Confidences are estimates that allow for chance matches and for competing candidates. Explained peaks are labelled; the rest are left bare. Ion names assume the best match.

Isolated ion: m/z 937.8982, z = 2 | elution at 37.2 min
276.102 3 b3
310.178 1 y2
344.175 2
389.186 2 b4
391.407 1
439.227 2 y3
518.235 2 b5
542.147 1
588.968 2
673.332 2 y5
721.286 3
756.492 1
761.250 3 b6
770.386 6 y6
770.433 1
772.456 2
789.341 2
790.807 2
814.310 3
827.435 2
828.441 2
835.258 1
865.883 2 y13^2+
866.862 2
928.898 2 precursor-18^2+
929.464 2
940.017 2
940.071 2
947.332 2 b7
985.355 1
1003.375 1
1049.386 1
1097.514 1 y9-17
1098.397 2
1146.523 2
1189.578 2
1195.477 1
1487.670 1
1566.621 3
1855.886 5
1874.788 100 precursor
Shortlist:
  SGMIEY[Phospho]WTGPPHEYK 0.99
Chemical formula: C83H116N19O27PS; Precursor mass error: +3.8 ppm; Cleavages seen: 10 of 14; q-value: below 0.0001; Protein match: Peptidylprolyl isomerase domain and WD repeat-containing protein 1 (PPWD1, Q96BP3)

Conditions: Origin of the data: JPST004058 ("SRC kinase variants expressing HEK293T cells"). Species of origin: Homo sapiens. Recorded for this sample: strain: HEK293T; material: cell lysate; extract: TiO2 phosphopeptide enrichment. Digestion enzyme: trypsin.